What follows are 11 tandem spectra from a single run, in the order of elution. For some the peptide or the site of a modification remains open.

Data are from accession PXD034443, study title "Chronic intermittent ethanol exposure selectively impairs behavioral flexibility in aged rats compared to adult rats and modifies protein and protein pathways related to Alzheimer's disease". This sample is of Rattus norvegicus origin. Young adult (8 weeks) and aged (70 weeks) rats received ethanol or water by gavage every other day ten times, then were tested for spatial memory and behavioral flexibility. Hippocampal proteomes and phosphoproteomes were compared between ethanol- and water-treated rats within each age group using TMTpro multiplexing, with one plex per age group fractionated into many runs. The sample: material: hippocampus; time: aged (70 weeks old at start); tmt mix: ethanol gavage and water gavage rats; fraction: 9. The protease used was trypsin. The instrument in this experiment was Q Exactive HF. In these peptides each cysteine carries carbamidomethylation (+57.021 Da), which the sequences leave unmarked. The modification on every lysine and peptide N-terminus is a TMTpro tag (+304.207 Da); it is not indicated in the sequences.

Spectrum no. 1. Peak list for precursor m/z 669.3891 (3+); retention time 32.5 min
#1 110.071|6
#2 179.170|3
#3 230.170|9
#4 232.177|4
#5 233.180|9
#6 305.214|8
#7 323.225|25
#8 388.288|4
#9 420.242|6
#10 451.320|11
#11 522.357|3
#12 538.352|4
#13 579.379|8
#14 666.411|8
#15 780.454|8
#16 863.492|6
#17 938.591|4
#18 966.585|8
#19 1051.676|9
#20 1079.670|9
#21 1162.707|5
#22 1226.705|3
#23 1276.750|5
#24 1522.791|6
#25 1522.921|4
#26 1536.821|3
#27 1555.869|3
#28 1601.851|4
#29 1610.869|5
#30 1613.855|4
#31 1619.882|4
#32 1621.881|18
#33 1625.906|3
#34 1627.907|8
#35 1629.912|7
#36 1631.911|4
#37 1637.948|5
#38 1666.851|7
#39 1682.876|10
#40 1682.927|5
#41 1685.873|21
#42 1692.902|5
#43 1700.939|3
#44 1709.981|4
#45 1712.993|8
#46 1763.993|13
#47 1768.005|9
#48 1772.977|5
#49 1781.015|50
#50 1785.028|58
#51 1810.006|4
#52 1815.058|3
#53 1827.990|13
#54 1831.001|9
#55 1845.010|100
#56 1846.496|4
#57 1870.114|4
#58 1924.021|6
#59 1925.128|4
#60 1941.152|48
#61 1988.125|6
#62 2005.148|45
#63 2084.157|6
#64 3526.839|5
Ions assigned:
m/z 451.320: y1 +K
m/z 522.357: y2 +A
m/z 579.379: y3 +G
m/z 666.411: y4 +S
m/z 780.454: y5 +N
m/z 420.242: b1 +D
m/z 966.585: b3 +KN
m/z 1079.670: b4 +L
m/z 1226.705: b5 +M[+15.9949]
m/z 863.492: y6-CH4SO
m/z 1522.921: y9-CH4SO
m/z 1162.707: b5-CH4SO
m/z 1276.750: b6-CH4SO
m/z 938.591: a3
m/z 1051.676: a4
m/z 305.214: intact tag
Ranked matches: {"DKNLM[+15.9949]NSGAK": "90%"}
Molecular formula: C67[13C]21H151N17[15N]6O26S | Precursor mass error: +0.3 ppm | Share of listed intensity explained: 15% | Backbone bonds with an ion: 8 of 9 | Species: Rattus norvegicus | Order taken from the database: K2-N3

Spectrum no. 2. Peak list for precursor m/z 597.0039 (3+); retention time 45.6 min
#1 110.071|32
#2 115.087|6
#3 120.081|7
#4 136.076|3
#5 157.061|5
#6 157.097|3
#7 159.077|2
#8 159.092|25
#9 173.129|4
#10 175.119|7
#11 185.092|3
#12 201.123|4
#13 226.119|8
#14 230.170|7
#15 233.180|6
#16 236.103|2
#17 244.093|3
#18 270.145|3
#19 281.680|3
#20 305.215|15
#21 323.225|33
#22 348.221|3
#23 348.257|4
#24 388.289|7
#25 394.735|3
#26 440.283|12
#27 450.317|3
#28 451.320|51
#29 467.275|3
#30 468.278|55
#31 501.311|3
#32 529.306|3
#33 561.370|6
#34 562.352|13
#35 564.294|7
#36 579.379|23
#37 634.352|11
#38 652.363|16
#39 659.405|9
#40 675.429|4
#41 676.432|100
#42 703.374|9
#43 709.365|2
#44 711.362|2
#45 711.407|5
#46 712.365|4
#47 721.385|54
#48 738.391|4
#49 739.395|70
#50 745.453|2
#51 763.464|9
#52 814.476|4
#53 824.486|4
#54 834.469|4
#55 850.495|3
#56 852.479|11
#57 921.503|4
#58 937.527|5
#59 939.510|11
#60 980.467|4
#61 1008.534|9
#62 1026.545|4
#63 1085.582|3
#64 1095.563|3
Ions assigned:
m/z 451.320: y1 +K
m/z 579.379: y2 +Q
m/z 676.432: y3 +P
m/z 763.464: y4 +S
m/z 850.495: y5 +S
m/z 937.527: y6 +S
m/z 468.278: b1 +Y
m/z 652.363: b3 +PS
m/z 739.395: b4 +S
m/z 852.479: b5 +I
m/z 939.510: b6 +S
m/z 1026.545: b7 +S
m/z 561.370: y2-H2O
m/z 562.352: y2-NH3
m/z 281.680: y2-NH3 2+
m/z 659.405: y3-NH3
m/z 745.453: y4-H2O
m/z 634.352: b3-H2O
m/z 721.385: b4-H2O
m/z 834.469: b5-H2O
m/z 921.503: b6-H2O
m/z 1008.534: b7-H2O
m/z 1095.563: b8-H2O
m/z 440.283: a1
m/z 824.486: a5
m/z 157.097: internal PS-CO
m/z 173.129: internal SI-CO
m/z 185.092: internal PS
m/z 201.123: internal SI
m/z 226.119: internal PQ
m/z 136.076: immonium Y
m/z 305.215: intact tag
Ranked matches: {"YPSSISSSPQK": "99%"}
Molecular formula: C67[13C]14H131N15[15N]4O25 | Precursor mass error: -0.9 ppm | Share of listed intensity explained: 71% | Backbone bonds with an ion: 9 of 10 | Order taken from the database: P2-S3

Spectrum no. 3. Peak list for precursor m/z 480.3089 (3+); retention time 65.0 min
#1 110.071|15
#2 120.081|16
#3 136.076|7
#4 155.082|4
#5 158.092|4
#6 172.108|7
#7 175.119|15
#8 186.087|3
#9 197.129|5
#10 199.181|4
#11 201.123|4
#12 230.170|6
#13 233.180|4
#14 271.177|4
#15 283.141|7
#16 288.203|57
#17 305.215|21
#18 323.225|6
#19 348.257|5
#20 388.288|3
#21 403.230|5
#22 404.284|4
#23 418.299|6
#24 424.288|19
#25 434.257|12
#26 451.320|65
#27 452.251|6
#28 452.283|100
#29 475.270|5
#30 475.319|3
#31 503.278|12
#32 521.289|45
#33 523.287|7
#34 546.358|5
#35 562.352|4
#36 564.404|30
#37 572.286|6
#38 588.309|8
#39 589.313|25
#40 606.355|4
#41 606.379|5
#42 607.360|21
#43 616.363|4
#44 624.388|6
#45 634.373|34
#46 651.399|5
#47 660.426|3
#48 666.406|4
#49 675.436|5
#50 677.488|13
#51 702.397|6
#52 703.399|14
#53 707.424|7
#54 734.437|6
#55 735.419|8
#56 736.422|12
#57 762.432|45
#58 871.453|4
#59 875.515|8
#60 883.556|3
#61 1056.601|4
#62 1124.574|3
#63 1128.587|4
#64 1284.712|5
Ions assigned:
m/z 451.320: y1 +K
m/z 564.404: y2 +I
m/z 677.488: y3 +L
m/z 434.257: b1 +E
m/z 521.289: b2 +S
m/z 634.373: b3 +L
m/z 762.432: b4 +Q
m/z 875.515: b5 +L
m/z 503.278: b2-H2O
m/z 616.363: b3-H2O
m/z 606.379: a3
m/z 734.437: a4
m/z 305.215: intact tag
Ranked matches: {"ESLQLIK": "70%", "ESIQILK": "15%", "ESLQLLK": "15%"}
The I/L forms fit the peaks equally well.

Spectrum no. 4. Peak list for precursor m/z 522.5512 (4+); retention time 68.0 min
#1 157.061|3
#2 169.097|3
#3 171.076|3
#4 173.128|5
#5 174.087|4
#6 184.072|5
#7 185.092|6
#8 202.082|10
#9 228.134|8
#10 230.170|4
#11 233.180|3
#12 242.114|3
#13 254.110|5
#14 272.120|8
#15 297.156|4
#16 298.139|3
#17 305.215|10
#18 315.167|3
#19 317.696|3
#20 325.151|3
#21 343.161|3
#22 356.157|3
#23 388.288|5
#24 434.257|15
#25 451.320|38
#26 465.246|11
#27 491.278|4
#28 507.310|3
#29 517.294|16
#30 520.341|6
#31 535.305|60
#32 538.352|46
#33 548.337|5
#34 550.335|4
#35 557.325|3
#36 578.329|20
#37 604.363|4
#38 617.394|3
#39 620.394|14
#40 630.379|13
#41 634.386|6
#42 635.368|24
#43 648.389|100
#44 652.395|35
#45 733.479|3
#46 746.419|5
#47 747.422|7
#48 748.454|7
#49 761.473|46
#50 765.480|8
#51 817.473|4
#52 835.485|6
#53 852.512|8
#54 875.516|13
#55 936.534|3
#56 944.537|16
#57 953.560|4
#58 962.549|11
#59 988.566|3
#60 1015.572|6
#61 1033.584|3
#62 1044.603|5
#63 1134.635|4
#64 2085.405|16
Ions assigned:
m/z 451.320: y1 +K
m/z 538.352: y2 +S
m/z 652.395: y3 +N
m/z 765.480: y4 +L
m/z 852.512: y5 +S
m/z 953.560: y6 +T
m/z 434.257: b1 +E
m/z 535.305: b2 +T
m/z 648.389: b3 +L
m/z 761.473: b4 +L
m/z 875.516: b5 +N
m/z 962.549: b6 +S
m/z 1033.584: b7 +A
m/z 1134.635: b8 +T
m/z 520.341: y2-H2O
m/z 634.386: y3-H2O
m/z 635.368: y3-NH3
m/z 317.696: y3-H2O 2+
m/z 748.454: y4-NH3
m/z 835.485: y5-NH3
m/z 936.534: y6-NH3
m/z 517.294: b2-H2O
m/z 630.379: b3-H2O
m/z 944.537: b6-H2O
m/z 1015.572: b7-H2O
m/z 507.310: a2
m/z 620.394: a3
m/z 733.479: a4
m/z 174.087: internal NS-CO
m/z 184.072: internal NS-H2O
m/z 202.082: internal NS
m/z 228.134: internal LN
m/z 297.156: internal LNS-H2O
m/z 315.167: internal LNS
m/z 305.215: intact tag
Ranked matches: {"ETLLNSATTSLNSK": "99%"}
Molecular formula: C77[13C]14H157N19[15N]4O31 | Precursor mass error: -0.5 ppm | Share of listed intensity explained: 78% | Backbone bonds with an ion: 13 of 13 | Species: Rattus norvegicus | Order taken from the database: none

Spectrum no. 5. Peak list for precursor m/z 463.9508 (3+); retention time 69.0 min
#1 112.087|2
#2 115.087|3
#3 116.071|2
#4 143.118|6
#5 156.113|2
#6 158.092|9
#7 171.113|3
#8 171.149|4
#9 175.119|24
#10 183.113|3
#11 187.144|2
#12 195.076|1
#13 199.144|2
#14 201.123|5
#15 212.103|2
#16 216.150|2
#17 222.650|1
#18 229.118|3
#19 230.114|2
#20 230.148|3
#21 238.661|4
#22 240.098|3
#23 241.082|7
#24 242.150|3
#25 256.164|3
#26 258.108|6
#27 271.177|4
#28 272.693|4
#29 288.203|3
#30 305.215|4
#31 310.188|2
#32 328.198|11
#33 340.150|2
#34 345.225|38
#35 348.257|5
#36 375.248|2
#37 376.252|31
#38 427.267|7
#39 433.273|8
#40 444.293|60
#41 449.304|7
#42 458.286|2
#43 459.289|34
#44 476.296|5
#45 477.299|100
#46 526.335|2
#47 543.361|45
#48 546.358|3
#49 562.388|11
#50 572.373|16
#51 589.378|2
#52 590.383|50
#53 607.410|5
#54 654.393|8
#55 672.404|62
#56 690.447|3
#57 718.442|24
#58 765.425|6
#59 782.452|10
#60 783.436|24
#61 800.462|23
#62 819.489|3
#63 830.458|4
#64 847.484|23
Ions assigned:
m/z 175.119: y1 +R
m/z 288.203: y2 +L
m/z 345.225: y3 +G
m/z 444.293: y4 +V
m/z 222.650: y4 2+
m/z 543.361: y5 +V
m/z 672.404: y6 +E
m/z 800.462: y7 +Q
m/z 376.252: b1 +A
m/z 477.299: b2 +T
m/z 590.383: b3 +L
m/z 718.442: b4 +Q
m/z 847.484: b5 +E
m/z 158.092: y1-NH3
m/z 271.177: y2-NH3
m/z 328.198: y3-NH3
m/z 427.267: y4-NH3
m/z 526.335: y5-NH3
m/z 654.393: y6-H2O
m/z 782.452: y7-H2O
m/z 783.436: y7-NH3
m/z 459.289: b2-H2O
m/z 572.373: b3-H2O
m/z 830.458: b5-NH3
m/z 348.257: a1
m/z 449.304: a2
m/z 562.388: a3
m/z 690.447: a4
m/z 819.489: a5
m/z 143.118: internal GL-CO
m/z 171.113: internal GL
m/z 171.149: internal VV-CO
m/z 199.144: internal VV
m/z 201.123: internal EV-CO
m/z 229.118: internal EV
m/z 230.114: internal QE-CO
m/z 240.098: internal QE-H2O
m/z 242.150: internal LQ
m/z 256.164: internal VVG
m/z 258.108: internal QE
m/z 112.087: immonium R-NH3
m/z 305.215: intact tag
Ranked matches: {"ATLQEVVGLR": "99%"}
Molecular formula: C55[13C]7H109N15[15N]2O18 | Precursor mass error: -0.5 ppm | Share of listed intensity explained: 91% | Backbone bonds with an ion: 9 of 9 | Species: Rattus norvegicus | Order taken from the database: none

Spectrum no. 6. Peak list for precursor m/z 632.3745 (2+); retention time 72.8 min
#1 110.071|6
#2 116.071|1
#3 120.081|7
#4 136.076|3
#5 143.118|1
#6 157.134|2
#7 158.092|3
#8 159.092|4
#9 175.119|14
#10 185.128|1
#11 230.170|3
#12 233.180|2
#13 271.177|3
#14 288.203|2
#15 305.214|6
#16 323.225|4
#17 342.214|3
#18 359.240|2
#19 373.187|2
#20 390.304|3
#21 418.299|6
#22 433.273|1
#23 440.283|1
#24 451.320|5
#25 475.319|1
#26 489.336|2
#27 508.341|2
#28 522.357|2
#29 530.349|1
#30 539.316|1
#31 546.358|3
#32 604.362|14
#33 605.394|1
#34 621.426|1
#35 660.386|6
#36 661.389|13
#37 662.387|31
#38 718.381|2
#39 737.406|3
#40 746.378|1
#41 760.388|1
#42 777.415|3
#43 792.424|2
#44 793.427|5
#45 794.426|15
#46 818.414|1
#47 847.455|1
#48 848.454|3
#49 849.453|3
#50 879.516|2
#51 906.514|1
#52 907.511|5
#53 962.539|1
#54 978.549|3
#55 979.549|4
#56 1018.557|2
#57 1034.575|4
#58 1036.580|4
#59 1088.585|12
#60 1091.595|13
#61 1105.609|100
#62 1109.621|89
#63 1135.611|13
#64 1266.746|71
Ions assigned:
m/z 175.119: y1 +R
m/z 288.203: y2 +I
m/z 359.240: y3 +A
m/z 660.386: y6 +MGI
m/z 418.299: b1 +L
m/z 489.336: b2 +A
m/z 604.362: b3 +D
m/z 792.424: b5 +MG
m/z 158.092: y1-NH3
m/z 271.177: y2-NH3
m/z 342.214: y3-NH3
m/z 390.304: a1
m/z 305.214: intact tag
Ranked matches: {"LADMGIAIR": "90%"}
Molecular formula: C49[13C]7H99N13[15N]2O15S | Precursor mass error: +0.2 ppm | Share of listed intensity explained: 12% | Backbone bonds with an ion: 7 of 8 | Species: Rattus norvegicus | Order taken from the database: M4-G5

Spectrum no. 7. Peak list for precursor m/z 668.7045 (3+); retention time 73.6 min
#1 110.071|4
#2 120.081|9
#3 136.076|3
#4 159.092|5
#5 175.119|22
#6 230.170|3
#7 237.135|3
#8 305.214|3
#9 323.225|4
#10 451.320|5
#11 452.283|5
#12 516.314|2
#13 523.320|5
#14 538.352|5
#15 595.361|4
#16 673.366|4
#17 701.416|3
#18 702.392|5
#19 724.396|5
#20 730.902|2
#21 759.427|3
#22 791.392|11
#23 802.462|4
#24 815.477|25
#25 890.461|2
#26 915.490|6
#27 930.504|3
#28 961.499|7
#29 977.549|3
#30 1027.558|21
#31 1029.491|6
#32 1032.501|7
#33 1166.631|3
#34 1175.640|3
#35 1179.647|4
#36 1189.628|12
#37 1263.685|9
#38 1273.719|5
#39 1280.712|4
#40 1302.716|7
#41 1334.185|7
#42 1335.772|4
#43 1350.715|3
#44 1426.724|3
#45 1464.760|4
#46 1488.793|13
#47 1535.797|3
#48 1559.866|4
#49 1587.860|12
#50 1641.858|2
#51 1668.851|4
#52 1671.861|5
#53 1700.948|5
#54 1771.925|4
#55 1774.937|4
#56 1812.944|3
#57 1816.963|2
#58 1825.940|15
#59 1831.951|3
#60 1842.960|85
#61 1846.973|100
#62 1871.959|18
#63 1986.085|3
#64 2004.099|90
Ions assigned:
m/z 175.119: y1 +R
m/z 516.314: y4 +VLE
m/z 702.392: y5 +W
m/z 815.477: y6 +L
m/z 930.504: y7 +D
m/z 1027.558: y8 +P
m/z 1280.712: y10 +PR
m/z 452.283: b1 +F
m/z 523.320: b2 +A
m/z 724.396: b4 +NS
m/z 977.549: b6 +PR
m/z 1189.628: b8 +PD
m/z 1302.716: b9 +L
m/z 1488.793: b10 +W
m/z 1587.860: b11 +V
m/z 1700.948: b12 +L
m/z 915.490: b13 2+ +E
m/z 1166.631: y9-NH3
m/z 1263.685: y10-NH3
m/z 1350.715: y11-NH3
m/z 1464.760: y12-NH3
m/z 1535.797: y13-NH3
m/z 1559.866: a11
m/z 2004.099: p
m/z 120.081: immonium F
m/z 159.092: immonium W
m/z 305.214: intact tag
Ranked matches: {"FANSPRPDLWVLER": "99%"}
Molecular formula: C86[13C]7H143N23[15N]2O24 | Precursor mass error: +0.2 ppm | Share of listed intensity explained: 45% | Backbone bonds with an ion: 11 of 13 | Order taken from the database: N3-S4, P5-R6

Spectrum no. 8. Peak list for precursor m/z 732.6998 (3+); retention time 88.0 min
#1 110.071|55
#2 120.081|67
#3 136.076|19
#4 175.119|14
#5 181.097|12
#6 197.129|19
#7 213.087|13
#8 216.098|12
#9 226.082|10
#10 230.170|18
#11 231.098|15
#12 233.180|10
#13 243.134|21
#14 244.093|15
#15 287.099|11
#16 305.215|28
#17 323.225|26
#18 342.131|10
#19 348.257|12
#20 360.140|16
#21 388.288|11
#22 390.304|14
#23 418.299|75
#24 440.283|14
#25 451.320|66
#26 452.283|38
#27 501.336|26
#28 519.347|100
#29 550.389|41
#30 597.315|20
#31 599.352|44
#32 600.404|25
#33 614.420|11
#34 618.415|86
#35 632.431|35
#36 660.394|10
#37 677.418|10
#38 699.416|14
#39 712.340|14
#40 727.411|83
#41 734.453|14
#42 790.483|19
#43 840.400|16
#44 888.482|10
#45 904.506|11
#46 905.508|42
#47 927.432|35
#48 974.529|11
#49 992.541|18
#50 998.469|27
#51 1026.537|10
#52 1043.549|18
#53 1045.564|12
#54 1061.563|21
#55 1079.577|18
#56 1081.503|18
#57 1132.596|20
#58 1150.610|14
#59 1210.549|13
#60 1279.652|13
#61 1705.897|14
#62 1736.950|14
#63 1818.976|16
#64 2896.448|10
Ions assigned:
m/z 418.299: b1 +I
m/z 519.347: b2 +T
m/z 618.415: b3 +V
m/z 904.506: b6 +NGD
m/z 243.134: y2-H2O
m/z 501.336: b2-H2O
m/z 600.404: b3-H2O
m/z 974.529: b7-NH3
m/z 1061.563: b8-NH3
m/z 1132.596: b9-NH3
m/z 390.304: a1
m/z 287.099: internal NGD
m/z 342.131: internal ETE-H2O
m/z 360.140: internal ETE
m/z 305.215: intact tag
Ranked matches: {"ITVNGDSSAETEELANEI": "60%", "anything else": "40%"}

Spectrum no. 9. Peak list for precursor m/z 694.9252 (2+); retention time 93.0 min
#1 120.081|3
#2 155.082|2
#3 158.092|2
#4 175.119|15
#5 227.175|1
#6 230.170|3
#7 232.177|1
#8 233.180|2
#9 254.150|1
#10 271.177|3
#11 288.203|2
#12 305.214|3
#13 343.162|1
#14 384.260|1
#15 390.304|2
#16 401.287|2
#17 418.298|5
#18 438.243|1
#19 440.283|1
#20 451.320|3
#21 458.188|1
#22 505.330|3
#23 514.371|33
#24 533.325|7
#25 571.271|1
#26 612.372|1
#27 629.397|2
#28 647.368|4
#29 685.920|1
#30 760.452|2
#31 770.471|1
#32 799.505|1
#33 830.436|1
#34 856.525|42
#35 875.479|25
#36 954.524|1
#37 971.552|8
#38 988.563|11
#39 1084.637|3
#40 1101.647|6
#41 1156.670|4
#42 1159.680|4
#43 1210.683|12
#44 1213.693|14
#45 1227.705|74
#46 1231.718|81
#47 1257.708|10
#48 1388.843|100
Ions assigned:
m/z 175.119: y1 +R
m/z 288.203: y2 +L
m/z 401.287: y3 +L
m/z 514.371: y4 +L
m/z 629.397: y5 +D
m/z 799.505: y7 +GL
m/z 856.525: y8 +G
m/z 971.552: y9 +D
m/z 418.298: b1 +L
m/z 533.325: b2 +D
m/z 647.368: b4 +GG
m/z 760.452: b5 +L
m/z 875.479: b6 +D
m/z 988.563: b7 +L
m/z 1101.647: b8 +L
m/z 158.092: y1-NH3
m/z 271.177: y2-NH3
m/z 384.260: y3-NH3
m/z 612.372: y5-NH3
m/z 954.524: y9-NH3
m/z 390.304: a1
m/z 505.330: a2
m/z 685.920: p-H2O 2+
m/z 1388.843: p
m/z 343.162: internal DGGL
m/z 305.214: intact tag
Ranked matches: {"LDGGLDLLLR": "99%"}
Molecular formula: C56[13C]7H110N14[15N]2O18 | Precursor mass error: -0.1 ppm | Share of listed intensity explained: 56% | Backbone bonds with an ion: 9 of 9 | Species: Rattus norvegicus | Order taken from the database: none

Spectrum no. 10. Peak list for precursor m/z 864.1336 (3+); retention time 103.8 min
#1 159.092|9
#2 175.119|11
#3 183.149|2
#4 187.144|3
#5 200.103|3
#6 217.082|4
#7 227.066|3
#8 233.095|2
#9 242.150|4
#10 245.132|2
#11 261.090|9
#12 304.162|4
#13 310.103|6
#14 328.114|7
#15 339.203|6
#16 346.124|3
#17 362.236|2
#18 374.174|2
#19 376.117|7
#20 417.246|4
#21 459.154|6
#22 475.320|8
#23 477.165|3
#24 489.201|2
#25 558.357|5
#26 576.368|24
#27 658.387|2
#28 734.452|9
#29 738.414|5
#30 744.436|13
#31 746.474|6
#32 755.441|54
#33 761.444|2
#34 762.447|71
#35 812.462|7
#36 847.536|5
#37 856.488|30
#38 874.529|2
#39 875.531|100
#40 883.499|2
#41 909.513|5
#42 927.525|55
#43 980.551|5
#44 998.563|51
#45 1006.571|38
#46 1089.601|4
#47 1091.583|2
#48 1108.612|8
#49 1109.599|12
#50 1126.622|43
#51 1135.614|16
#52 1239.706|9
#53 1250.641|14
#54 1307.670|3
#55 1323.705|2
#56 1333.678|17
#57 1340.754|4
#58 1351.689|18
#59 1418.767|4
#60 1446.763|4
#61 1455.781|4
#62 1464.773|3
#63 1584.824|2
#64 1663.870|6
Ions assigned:
m/z 175.119: y1 +R
m/z 304.162: y2 +E
m/z 417.246: y3 +I
m/z 658.387: y5 +LQ
m/z 755.441: y6 +P
m/z 856.488: y7 +T
m/z 927.525: y8 +A
m/z 998.563: y9 +A
m/z 1126.622: y10 +Q
m/z 1239.706: y11 +L
m/z 1340.754: y12 +T
m/z 1455.781: y13 +D
m/z 1584.824: y14 +E
m/z 362.236: b1 +G
m/z 475.320: b2 +L
m/z 576.368: b3 +T
m/z 762.447: b4 +W
m/z 875.531: b5 +L
m/z 1006.571: b6 +M
m/z 1135.614: b7 +E
m/z 1250.641: b8 +D
m/z 1351.689: b9 +T
m/z 1464.773: b10 +L
m/z 1663.870: b12 +QA
m/z 738.414: y6-NH3
m/z 909.513: y8-H2O
m/z 980.551: y9-H2O
m/z 1108.612: y10-H2O
m/z 1109.599: y10-NH3
m/z 558.357: b3-H2O
m/z 744.436: b4-H2O
m/z 1333.678: b9-H2O
m/z 1446.763: b10-H2O
m/z 734.452: a4
m/z 847.536: a5
m/z 200.103: internal QA
m/z 217.082: internal DT
m/z 233.095: internal ME-CO
m/z 242.150: internal LQ
m/z 245.132: internal LM
m/z 261.090: internal ME
m/z 328.114: internal EDT-H2O
m/z 339.203: internal PLQ
m/z 346.124: internal EDT
m/z 374.174: internal LME
m/z 376.117: internal MED
m/z 477.165: internal MEDT
m/z 489.201: internal LMED
m/z 159.092: immonium W
Ranked matches: {"GLTWLMEDTLQAATPLQIER": "99%"}
Molecular formula: C109[13C]7H189N27[15N]2O35S | Precursor mass error: -0.3 ppm | Share of listed intensity explained: 93% | Backbone bonds with an ion: 18 of 19 | Species: Rattus norvegicus | Order taken from the database: L16-Q17

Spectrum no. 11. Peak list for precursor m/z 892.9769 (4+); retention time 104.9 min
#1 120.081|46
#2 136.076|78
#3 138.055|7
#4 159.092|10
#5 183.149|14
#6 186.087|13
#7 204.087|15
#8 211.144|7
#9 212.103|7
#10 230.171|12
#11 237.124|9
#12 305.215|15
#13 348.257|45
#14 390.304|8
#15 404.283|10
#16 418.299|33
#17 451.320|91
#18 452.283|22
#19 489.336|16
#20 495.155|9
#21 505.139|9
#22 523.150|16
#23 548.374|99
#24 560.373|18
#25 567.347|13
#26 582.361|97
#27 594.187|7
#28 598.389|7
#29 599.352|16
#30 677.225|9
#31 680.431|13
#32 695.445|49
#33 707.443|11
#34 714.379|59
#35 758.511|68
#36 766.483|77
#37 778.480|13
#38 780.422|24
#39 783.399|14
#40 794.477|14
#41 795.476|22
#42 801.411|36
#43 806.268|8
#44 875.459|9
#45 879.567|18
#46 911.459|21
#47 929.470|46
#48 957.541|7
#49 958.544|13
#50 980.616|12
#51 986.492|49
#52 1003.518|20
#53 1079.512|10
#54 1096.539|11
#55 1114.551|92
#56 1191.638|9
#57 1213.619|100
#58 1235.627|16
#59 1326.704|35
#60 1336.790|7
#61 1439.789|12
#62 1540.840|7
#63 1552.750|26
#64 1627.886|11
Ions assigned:
m/z 451.320: y1 +K
m/z 582.361: y2 +M
m/z 695.445: y3 +I
m/z 766.483: y4 +A
m/z 879.567: y5 +I
m/z 980.616: y6 +T
m/z 1336.790: y9 +VEQ
m/z 452.283: b1 +F
m/z 599.352: b2 +F
m/z 714.379: b3 +D
m/z 801.411: b4 +S
m/z 929.470: b5 +Q
m/z 986.492: b6 +G
m/z 1114.551: b7 +Q
m/z 1213.619: b8 +V
m/z 1326.704: b9 +L
m/z 1439.789: b10 +L
m/z 1540.840: b11 +T
m/z 783.399: b4-H2O
m/z 911.459: b5-H2O
m/z 1096.539: b7-H2O
m/z 186.087: internal QG
m/z 120.081: immonium F
m/z 305.215: intact tag
Ranked matches: {"FFDSQGQVLLTDSNTQFVEQTIAIMK": "99%"}
Molecular formula: C148[13C]14H256N34[15N]4O49S | Precursor mass error: +0.1 ppm | Share of listed intensity explained: 56% | Backbone bonds with an ion: 18 of 25 | Species: Rattus norvegicus | Order taken from the database: D12-F17, V18-Q20